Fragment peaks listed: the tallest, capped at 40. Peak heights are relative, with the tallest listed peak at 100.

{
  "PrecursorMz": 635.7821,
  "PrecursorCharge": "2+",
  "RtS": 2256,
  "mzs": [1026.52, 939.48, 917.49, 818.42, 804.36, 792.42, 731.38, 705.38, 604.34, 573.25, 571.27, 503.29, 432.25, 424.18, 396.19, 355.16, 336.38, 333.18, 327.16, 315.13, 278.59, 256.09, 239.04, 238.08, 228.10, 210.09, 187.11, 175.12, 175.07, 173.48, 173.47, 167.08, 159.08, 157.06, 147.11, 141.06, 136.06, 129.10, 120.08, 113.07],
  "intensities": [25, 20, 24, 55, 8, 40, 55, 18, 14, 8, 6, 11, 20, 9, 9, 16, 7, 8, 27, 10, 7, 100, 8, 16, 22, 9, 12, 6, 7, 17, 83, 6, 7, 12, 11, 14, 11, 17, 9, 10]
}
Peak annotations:
147.11	y1
731.38	y7
818.42	y8
917.49	y9
239.04	b2
129.10	y1-H2O
141.06	b2-H3PO4
256.09	b3-H3PO4
355.16	b4-H3PO4
Possible peptides:
1. S(+79.97)ADVSPTTEGVK, secure
Calculated mass: 1269.5490 Da | Source protein: Tripartite motif-containing protein 2 (TRIM2, Q9C040) | Location: 424-435 | Neutral mass: 1269.550 Da
Looks chimeric with: SSASFSTTAVSAR (2+), giving b2 175.07, y3 333.18, y5 503.29, y7 705.38, y8 792.42, y9 939.48, y10 1026.52

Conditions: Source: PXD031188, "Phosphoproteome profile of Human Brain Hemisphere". This sample is of Homo sapiens origin. Sample details: material: brain, frontal cortex; hemisphere: left; extract: TiO2 phosphopeptide enrichment. The peptides result from digestion with trypsin. MS2 spectra: HCD, acquired on Orbitrap Fusion.